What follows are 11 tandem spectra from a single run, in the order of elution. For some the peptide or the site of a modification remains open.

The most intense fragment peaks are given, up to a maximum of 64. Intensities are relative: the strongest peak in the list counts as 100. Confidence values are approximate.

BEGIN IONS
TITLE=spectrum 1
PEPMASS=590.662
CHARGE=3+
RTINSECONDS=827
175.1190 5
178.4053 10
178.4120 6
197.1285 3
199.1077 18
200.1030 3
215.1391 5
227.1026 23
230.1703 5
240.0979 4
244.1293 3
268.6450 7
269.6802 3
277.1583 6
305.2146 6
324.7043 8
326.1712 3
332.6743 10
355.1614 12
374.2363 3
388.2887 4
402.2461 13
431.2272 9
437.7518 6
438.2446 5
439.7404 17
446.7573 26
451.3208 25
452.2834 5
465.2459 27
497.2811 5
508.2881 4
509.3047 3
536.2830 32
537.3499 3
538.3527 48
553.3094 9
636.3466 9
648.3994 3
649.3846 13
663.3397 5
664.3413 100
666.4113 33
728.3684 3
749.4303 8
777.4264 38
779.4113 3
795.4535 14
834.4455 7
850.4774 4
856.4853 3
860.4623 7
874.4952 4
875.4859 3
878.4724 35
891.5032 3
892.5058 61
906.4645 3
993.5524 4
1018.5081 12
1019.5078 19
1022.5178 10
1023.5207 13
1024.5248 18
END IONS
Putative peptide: [TMTpro]-C[Carbamidomethyl]AQITPEQSK[TMTpro] [firm, 99%]
Molecular formula: C63[13C]14H130N16[15N]4O24S
Bonds covered: 9 of 9
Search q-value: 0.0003
Order taken from the database: none
Ion assignments:
197.1285	IT-H2O internal
199.1077	TP internal
200.1030	AQ internal
215.1391	IT internal
227.1026	PE internal
269.6802	y(2)(2+)
305.2146	cleaved tag
324.7043	y(3)-H2O(2+)
355.1614	PEQ internal
437.7518	y(5)-H2O(2+)
438.2446	y(5)-NH3(2+)
446.7573	y(5)(2+)
451.3208	y(1)
465.2459	b(1)
497.2811	y(6)(2+)
508.2881	a(2)
536.2830	b(2)
538.3527	y(2)
636.3466	a(3)
648.3994	y(3)-H2O
649.3846	y(3)-NH3
664.3413	b(3)
666.4113	y(3)
749.4303	a(4)
777.4264	b(4)
795.4535	y(4)
850.4774	a(5)
860.4623	b(5)-H2O
874.4952	y(5)-H2O
875.4859	y(5)-NH3
878.4724	b(5)
892.5058	y(5)
993.5524	y(6)

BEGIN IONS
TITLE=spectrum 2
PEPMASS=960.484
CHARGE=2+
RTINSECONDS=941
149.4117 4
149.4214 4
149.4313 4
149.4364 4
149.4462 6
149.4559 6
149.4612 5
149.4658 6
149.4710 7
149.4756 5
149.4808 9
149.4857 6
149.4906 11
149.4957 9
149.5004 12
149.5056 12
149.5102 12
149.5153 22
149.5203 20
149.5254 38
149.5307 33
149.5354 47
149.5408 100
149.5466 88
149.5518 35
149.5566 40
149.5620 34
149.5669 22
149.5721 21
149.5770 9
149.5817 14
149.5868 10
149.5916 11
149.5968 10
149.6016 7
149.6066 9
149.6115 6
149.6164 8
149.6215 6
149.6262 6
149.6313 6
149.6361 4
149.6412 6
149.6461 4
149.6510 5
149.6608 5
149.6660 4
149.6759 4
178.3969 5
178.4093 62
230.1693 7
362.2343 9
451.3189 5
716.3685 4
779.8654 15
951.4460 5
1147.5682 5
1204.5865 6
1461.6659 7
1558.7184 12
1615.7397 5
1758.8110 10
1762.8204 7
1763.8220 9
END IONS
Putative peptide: [TMTpro]-GPPC[Carbamidomethyl]GPVNC[Carbamidomethyl]N[Ammonia-loss]EK[TMTpro] [speculative, 20%]; [TMTpro]-GPPC[Carbamidomethyl]GPVN[Ammonia-loss]C[Carbamidomethyl]NEK[TMTpro] [speculative, 20%]
Same sequence; the site is what is uncertain.
Ion assignments (first sequence):
362.2343	b(1)
451.3189	y(1)
716.3685	b(4)
779.8654	y(11)(2+)
951.4460	y(5)
1147.5682	y(7)
1204.5865	y(8)
1461.6659	y(10)
1558.7184	y(11)

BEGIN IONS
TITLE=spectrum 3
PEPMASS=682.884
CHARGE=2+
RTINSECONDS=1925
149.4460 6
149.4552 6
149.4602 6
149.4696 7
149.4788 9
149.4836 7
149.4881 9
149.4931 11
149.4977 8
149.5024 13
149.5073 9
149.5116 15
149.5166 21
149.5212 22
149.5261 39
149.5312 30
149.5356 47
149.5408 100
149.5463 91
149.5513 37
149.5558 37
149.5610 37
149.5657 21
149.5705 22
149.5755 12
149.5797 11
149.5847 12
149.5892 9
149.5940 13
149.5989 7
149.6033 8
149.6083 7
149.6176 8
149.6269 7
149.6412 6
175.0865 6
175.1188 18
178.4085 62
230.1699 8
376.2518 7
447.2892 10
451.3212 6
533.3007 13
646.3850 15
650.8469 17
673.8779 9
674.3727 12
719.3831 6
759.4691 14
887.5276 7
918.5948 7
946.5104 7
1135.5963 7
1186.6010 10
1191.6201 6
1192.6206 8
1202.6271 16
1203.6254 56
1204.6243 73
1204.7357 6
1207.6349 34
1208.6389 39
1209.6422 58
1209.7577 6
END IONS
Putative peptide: [TMTpro]-NNIIQTW[Oxidation]R [tentative, 40%]
Ion assignments:
175.1188	y(1)
533.3007	b(2)
646.3850	b(3)
673.8779	precursor-H2O(2+)
674.3727	precursor-NH3(2+)
719.3831	y(5)
759.4691	b(4)
887.5276	b(5)
946.5104	y(7)

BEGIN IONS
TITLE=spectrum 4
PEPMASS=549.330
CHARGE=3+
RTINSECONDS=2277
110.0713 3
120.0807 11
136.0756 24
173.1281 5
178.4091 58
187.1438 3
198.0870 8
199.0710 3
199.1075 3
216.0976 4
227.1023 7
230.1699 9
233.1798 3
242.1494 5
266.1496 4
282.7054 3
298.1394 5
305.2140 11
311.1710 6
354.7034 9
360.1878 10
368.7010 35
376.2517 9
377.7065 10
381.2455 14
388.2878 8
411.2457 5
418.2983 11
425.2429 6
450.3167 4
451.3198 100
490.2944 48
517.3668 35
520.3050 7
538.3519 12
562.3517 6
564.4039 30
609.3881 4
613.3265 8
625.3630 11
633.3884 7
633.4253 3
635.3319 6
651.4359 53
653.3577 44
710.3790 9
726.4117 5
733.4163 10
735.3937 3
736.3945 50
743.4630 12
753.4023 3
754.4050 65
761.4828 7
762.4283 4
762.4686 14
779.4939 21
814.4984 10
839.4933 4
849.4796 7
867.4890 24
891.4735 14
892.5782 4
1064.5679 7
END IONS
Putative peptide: [TMTpro]-ANYTIQSLK[TMTpro] [firm, 99%]
Molecular formula: C62[13C]14H126N14[15N]4O21
Bonds covered: 8 of 8
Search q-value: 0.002
Order taken from the database: none
Ion assignments:
136.0756	imm(Y)
198.0870	QS-H2O internal
216.0976	QS internal
242.1494	IQ internal
282.7054	y(2)(2+)
305.2140	cleaved tag
376.2517	b(1)
381.2455	y(4)-H2O(2+)
451.3198	y(1)
490.2944	b(2)
564.4039	y(2)
625.3630	a(3)
633.4253	y(3)-H2O
651.4359	y(3)
653.3577	b(3)
726.4117	a(4)
736.3945	b(4)-H2O
754.4050	b(4)
761.4828	y(4)-H2O
762.4686	y(4)-NH3
779.4939	y(4)
839.4933	a(5)
849.4796	b(5)-H2O
867.4890	b(5)
892.5782	y(5)
1064.5679	b(7)-H2O

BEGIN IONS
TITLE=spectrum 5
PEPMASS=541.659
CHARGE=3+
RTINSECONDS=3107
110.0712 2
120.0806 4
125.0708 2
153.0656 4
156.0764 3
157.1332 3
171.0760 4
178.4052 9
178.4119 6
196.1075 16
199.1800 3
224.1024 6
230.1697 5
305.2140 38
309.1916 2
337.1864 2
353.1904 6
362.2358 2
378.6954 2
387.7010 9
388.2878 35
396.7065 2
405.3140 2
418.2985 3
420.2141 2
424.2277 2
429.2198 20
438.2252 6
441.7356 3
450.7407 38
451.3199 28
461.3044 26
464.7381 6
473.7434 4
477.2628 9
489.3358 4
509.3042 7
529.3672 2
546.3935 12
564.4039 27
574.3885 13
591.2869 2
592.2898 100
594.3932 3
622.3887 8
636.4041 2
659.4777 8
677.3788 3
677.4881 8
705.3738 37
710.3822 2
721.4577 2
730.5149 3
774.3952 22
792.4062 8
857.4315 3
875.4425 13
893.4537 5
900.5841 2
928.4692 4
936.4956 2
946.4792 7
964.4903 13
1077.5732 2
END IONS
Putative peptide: no peptide assigned

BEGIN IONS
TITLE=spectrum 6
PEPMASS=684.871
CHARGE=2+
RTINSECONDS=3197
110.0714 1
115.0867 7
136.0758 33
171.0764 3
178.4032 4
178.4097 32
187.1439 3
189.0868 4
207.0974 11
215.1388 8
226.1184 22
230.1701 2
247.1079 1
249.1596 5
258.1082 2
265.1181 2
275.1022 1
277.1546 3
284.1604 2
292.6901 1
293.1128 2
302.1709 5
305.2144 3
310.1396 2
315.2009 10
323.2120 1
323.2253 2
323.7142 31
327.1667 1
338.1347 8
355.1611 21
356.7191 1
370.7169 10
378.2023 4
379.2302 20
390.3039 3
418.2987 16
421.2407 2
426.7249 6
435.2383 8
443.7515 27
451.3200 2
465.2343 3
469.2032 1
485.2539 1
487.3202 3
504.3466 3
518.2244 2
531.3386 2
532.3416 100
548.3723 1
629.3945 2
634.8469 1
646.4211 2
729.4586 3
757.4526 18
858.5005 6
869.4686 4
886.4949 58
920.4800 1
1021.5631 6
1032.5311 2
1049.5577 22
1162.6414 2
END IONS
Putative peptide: [TMTpro]-LNPQEYLTS [firm, 99%]
Molecular formula: C55[13C]7H98N12[15N]2O20
Bonds covered: 7 of 8
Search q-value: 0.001
Order taken from the database: T8-S9
Ion assignments:
136.0758	imm(Y)
187.1439	LT-CO internal
189.0868	y(2)-H2O
207.0974	y(2)
215.1388	LT internal
226.1184	PQ internal
249.1596	YL-CO internal
258.1082	QE internal
265.1181	EY-CO internal
275.1022	EY-H2O internal
277.1546	YL internal
293.1128	EY internal
302.1709	y(3)-H2O
305.2144	cleaved tag
355.1611	PQE internal
378.2023	YLT internal
390.3039	a(1)
418.2987	b(1)
465.2343	y(4)-H2O
469.2032	NPQE internal
504.3466	a(2)
518.2244	PQEY internal
532.3416	b(2)
629.3945	b(3)
729.4586	a(4)
757.4526	b(4)
858.5005	a(5)
869.4686	b(5)-NH3
886.4949	b(5)
1021.5631	a(6)
1032.5311	b(6)-NH3
1049.5577	b(6)
1162.6414	b(7)

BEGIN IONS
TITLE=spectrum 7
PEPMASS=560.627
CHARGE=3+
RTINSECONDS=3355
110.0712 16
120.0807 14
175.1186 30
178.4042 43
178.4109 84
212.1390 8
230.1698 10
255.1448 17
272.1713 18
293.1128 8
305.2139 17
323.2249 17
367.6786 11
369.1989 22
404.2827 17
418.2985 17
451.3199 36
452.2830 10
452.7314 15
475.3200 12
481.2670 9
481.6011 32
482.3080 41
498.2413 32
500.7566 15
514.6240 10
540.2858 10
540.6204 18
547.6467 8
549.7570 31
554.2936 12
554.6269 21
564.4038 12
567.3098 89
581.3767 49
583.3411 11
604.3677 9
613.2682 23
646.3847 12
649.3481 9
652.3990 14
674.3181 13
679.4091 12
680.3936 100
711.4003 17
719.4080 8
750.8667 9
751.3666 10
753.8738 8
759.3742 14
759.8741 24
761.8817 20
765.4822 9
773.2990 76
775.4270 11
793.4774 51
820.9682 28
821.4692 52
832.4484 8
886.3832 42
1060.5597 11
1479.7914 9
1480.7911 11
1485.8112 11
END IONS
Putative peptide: [TMTpro]-FDLLIC[Carbamidomethyl]DEGHR with an M+1 precursor [firm, 99%]
Molecular formula: C67[13C]7H116N18[15N]2O22S
Bonds covered: 9 of 10
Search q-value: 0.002
Order taken from the database: G9-H10
Ion assignments:
110.0712	imm(H)
120.0807	imm(F)
175.1186	y(1)
305.2139	cleaved tag
369.1989	y(3)
452.2830	b(1)
498.2413	y(4)
567.3098	b(2)
613.2682	y(5)
652.3990	a(3)
680.3936	b(3)
765.4822	a(4)
773.2990	y(6)
793.4774	b(4)
886.3832	y(7)

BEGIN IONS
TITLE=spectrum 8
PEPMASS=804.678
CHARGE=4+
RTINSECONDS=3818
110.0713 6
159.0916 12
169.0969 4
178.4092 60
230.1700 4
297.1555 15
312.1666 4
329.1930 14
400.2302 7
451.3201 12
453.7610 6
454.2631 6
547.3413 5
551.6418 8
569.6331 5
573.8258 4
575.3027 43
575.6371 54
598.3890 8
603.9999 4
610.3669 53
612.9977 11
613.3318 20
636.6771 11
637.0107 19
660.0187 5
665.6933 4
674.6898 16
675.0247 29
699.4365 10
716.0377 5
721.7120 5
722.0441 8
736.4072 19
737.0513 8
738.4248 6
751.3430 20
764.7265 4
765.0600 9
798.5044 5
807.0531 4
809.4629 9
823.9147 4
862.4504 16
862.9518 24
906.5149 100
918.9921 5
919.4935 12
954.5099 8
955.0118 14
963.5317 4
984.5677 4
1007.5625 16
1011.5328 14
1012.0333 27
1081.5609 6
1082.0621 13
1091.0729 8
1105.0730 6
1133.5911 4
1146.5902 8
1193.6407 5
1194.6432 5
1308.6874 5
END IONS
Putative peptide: [TMTpro]-LEQEVSRPIDHDLANWTPAQPLAPGR with an M+1 precursor [tentative, 55%]; [TMTpro]-LEQEVSRPIDHDLAN[Deamidated]WTPAQPLAPGR [speculative, 30%]
The 1 Da shift has two readings: isotope or deamidation.
Ion assignments (first sequence):
110.0713	imm(H)
159.0916	imm(W)
169.0969	PA internal
297.1555	PAQ internal
312.1666	y(3)-NH3
329.1930	y(3)
400.2302	y(4)
453.7610	y(9)(2+)
454.2631	y(9)(2+) isotope
547.3413	b(2)
573.8258	b(7)(2+)
575.3027	b(12)(3+)
575.6371	b(12)(3+) isotope
610.3669	y(6)
612.9977	b(13)(3+)
613.3318	b(13)(3+) isotope
636.6771	b(14)(3+)
637.0107	b(14)(3+) isotope
674.6898	b(15)(3+)
675.0247	b(15)(3+) isotope
736.4072	b(10)(2+)
738.4248	y(7)
809.4629	y(8)
862.4504	b(12)(2+)
862.9518	b(12)(2+) isotope
906.5149	y(9)
918.9921	b(13)(2+)
919.4935	b(13)(2+) isotope
954.5099	b(14)(2+)
955.0118	b(14)(2+) isotope
1007.5625	y(10)
1011.5328	b(15)(2+)
1012.0333	b(15)(2+) isotope
1146.5902	b(17)-NH3(2+)
1193.6407	y(11)
1194.6432	y(11) isotope

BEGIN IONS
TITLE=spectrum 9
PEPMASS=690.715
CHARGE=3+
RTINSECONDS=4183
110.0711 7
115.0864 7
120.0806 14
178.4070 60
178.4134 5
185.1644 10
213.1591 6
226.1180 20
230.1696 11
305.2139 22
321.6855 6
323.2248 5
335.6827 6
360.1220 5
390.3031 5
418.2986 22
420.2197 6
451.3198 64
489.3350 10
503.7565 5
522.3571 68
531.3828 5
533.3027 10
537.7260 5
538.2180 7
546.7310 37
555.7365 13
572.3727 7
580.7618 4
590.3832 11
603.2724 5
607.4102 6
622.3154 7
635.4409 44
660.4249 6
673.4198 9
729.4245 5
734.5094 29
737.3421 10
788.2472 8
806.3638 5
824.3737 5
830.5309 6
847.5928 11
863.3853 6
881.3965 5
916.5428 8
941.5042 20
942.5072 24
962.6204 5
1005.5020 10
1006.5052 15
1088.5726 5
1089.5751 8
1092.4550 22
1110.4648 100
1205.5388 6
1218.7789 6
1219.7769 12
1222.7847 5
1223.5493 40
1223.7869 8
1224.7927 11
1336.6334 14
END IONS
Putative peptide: [TMTpro]-W[Oxidation]DDSGNDIIVLAK[TMTpro] [fair, 75%]
Ion assignments:
185.1644	IV-CO internal
213.1591	IV internal
305.2139	cleaved tag
451.3198	y(1)
522.3571	y(2)
622.3154	b(2)
635.4409	y(3)
734.5094	y(4)
737.3421	b(3)
806.3638	b(4)-H2O
824.3737	b(4)
847.5928	y(5)
863.3853	b(5)-H2O
881.3965	b(5)
1092.4550	b(7)-H2O
1110.4648	b(7)
1205.5388	b(8)-H2O
1223.5493	b(8)
1336.6334	b(9)

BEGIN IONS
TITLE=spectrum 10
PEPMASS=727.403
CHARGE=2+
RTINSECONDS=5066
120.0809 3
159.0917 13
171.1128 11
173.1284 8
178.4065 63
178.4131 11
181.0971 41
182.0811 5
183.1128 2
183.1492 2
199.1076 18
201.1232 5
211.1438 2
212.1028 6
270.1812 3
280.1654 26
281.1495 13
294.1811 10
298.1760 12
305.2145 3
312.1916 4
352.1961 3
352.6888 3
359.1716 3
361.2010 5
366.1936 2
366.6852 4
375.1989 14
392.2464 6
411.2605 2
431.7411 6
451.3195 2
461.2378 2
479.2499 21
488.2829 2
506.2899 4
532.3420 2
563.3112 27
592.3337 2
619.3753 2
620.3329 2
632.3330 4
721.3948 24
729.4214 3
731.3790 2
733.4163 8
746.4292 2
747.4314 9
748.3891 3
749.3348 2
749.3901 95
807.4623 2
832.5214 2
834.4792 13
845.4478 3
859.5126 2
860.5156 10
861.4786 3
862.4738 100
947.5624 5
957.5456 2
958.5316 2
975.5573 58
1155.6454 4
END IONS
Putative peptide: [TMTpro]-SNGWILPTVY [firm, 99%]
Molecular formula: C63[13C]7H105N13[15N]2O18
Bonds covered: 8 of 9
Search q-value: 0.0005
Order taken from the database: P7-T8
Ion assignments:
159.0917	imm(W)
171.1128	PT-CO internal
173.1284	TV-CO internal
181.0971	PT-H2O internal
182.0811	y(1)
183.1128	TV-H2O internal
183.1492	LP-CO internal
199.1076	PT internal
201.1232	TV internal
211.1438	LP internal
280.1654	PTV-H2O internal
281.1495	y(2)
294.1811	LPT-H2O internal
298.1760	PTV internal
305.2145	cleaved tag
312.1916	LPT internal
392.2464	b(1)
411.2605	LPTV internal
461.2378	y(4)-H2O
479.2499	y(4)
488.2829	b(2)-H2O
506.2899	b(2)
563.3112	b(3)
592.3337	y(5)
721.3948	a(4)
731.3790	b(4)-H2O
749.3901	b(4)
834.4792	a(5)
845.4478	b(5)-NH3
862.4738	b(5)
947.5624	a(6)
957.5456	b(6)-H2O
958.5316	b(6)-NH3
975.5573	b(6)
1155.6454	b(8)-H2O

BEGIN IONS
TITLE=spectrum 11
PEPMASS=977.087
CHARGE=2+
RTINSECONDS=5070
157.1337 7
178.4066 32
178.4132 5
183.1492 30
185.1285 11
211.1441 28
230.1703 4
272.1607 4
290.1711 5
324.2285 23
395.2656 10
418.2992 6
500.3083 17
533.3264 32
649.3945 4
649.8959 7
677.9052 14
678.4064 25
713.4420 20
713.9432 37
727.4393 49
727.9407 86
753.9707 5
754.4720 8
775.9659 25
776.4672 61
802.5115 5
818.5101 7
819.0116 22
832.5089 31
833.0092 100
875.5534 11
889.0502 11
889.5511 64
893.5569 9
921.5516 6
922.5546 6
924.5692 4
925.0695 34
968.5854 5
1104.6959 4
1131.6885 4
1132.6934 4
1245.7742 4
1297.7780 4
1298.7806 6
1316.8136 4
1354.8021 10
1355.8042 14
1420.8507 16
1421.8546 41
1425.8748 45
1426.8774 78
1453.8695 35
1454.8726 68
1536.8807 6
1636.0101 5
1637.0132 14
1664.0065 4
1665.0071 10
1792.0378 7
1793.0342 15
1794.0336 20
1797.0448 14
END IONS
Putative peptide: [TMTpro]-IDLRPVLGEGVPILAS [firm, 99%]
Molecular formula: C83[13C]7H154N20[15N]2O25
Bonds covered: 10 of 15
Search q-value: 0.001
Order taken from the database: L3-R4, P5-E9
Ion assignments:
272.1607	y(3)-H2O
290.1711	y(3)
324.2285	PIL internal
395.2656	PILA internal
418.2992	b(1)
500.3083	y(5)
533.3264	b(2)
649.3945	b(9)(2+)
677.9052	b(10)(2+)
727.4393	b(11)(2+)
727.9407	b(11)(2+) isotope
775.9659	b(12)(2+)
802.5115	b(4)
832.5089	b(13)(2+)
889.0502	b(14)(2+)
924.5692	b(15)(2+)
968.5854	precursor-NH3(2+)
1297.7780	b(9)
1298.7806	b(9) isotope
1354.8021	b(10)
1355.8042	b(10) isotope
1420.8507	y(14)
1425.8748	a(11)
1453.8695	b(11)
1636.0101	a(13)
1664.0065	b(13)

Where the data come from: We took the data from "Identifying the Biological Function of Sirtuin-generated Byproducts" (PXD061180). The sample was prepared from Homo sapiens. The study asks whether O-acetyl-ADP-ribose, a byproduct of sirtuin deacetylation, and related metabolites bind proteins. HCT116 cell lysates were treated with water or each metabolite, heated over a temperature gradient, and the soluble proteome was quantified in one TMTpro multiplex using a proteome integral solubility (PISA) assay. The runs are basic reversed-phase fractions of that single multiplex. The sample: strain: HCT116; material: cell lysate; extract: soluble fraction after 48-58 °C heat gradient; multiplexed treatments: water control, O-acetyl-ADP-ribose, ADP-ribose, nicotinamide, NAD, AMP (1 mM each). Digestion protease: trypsin. MS/MS on Orbitrap Fusion Lumos, fragmentation by HCD.